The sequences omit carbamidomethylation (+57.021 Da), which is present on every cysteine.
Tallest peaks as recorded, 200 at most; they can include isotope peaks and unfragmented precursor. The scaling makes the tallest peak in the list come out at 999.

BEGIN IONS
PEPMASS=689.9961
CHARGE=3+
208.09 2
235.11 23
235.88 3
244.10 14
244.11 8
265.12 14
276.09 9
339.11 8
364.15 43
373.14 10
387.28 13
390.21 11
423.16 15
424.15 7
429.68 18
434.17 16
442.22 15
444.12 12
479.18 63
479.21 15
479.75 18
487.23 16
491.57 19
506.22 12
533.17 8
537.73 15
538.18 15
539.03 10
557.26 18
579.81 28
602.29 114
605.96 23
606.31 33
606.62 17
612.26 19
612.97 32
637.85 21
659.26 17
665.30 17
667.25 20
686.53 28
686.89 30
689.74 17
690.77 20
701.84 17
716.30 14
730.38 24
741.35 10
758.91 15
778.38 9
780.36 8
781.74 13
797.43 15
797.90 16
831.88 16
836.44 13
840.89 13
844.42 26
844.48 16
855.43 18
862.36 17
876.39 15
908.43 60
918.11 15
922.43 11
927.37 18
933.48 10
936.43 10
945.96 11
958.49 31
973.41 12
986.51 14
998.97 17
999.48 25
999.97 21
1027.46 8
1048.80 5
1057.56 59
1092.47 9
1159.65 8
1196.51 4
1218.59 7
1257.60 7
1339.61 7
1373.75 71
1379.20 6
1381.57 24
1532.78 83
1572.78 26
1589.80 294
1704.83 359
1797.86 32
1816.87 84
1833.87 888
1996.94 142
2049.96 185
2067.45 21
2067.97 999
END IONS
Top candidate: AYEDGCK(hib)TVDLKPDWGK [90%]
Elemental formula: C91H138N22O31S
Calculated monoisotopic mass: 2066.9619 Da
Precursor mass error: +2.2 ppm
Intensity explained: 72%
Backbone bonds with an ion: 11 of 16
Protein: Stress-induced-phosphoprotein 1 (Stip1, Q60864)
Position in protein: 57-73
Observed mass: 2066.966 Da
Fragment ions: {"2067.97": "precursor+", "1833.87": "y15+", "1704.83": "y14+", "1589.80": "y13+", "1996.94": "y16+", "602.29": "y5+", "1816.87": "y15-NH3+", "1532.78": "y12+", "479.18": "b4+", "908.43": "y15-H2O++", "1057.56": "y9+", "364.15": "b3+", "958.49": "y8+", "579.81": "y10++", "1572.78": "y13-NH3+", "730.38": "y6+", "235.11": "b2+", "479.75": "y8++", "998.97": "y16++", "487.23": "y4-H2O+", "506.22": "b8++", "390.21": "y3+", "1092.47": "b9-H2O+", "244.11": "internal WG"}

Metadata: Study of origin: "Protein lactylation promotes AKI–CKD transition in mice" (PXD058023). Sample: Mus musculus. The protease used was trypsin. What were the spectra measured on? timsTOF Pro. Where isotope peaks gave a fragment's charge, it was converted to its singly charged m/z.